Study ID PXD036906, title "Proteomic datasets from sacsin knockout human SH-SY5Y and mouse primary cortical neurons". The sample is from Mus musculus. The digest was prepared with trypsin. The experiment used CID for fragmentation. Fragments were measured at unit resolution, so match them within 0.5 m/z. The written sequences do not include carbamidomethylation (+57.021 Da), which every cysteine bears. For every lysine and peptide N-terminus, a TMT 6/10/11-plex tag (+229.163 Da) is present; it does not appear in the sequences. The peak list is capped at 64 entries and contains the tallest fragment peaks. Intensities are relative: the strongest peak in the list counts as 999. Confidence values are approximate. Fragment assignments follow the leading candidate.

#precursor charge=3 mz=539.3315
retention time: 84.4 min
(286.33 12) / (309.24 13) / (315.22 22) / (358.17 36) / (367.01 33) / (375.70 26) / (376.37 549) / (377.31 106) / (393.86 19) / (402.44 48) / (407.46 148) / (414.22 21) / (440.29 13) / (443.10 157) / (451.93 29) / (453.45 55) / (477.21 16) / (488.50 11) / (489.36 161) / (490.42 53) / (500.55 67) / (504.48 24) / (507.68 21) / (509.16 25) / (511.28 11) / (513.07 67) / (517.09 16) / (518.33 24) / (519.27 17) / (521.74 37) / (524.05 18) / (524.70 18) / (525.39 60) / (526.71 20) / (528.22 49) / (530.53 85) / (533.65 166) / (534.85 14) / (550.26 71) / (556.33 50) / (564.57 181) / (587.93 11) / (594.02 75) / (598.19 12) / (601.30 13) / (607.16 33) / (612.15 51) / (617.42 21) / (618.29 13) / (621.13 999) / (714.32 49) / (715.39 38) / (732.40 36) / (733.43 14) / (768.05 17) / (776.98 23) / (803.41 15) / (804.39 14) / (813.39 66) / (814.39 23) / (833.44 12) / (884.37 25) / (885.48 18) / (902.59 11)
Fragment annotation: {"376.37": "y1+ +K", "489.36": "y2+ +L", "617.42": "y3+ +Q", "732.40": "y4+ +D", "451.93": "y6++ +VA", "528.22": "b3+ +LGQ", "813.39": "b6+ +SVV", "407.46": "b6++", "564.57": "b9++ +ADQ", "621.13": "b10++ +L", "315.22": "a1+", "533.65": "p-H2O+++", "377.31": "y1+ 13C", "490.42": "y2+ 13C", "733.43": "y4+ 13C", "814.39": "b6+ 13C"}
Matches: {"LGQSVVADQLK": 0.99}
PTMs: only the fixed ones | Molecular formula: C66[13C]8H128N16[15N]2O21 | Monoisotopic mass: 1614.9711 Da | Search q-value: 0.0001 | Source protein: Adenylate cyclase type 9 (Adcy9, P51830) | Residues: 554-564 | Order not fixed by the main ion series: L1-Q3, S4-V5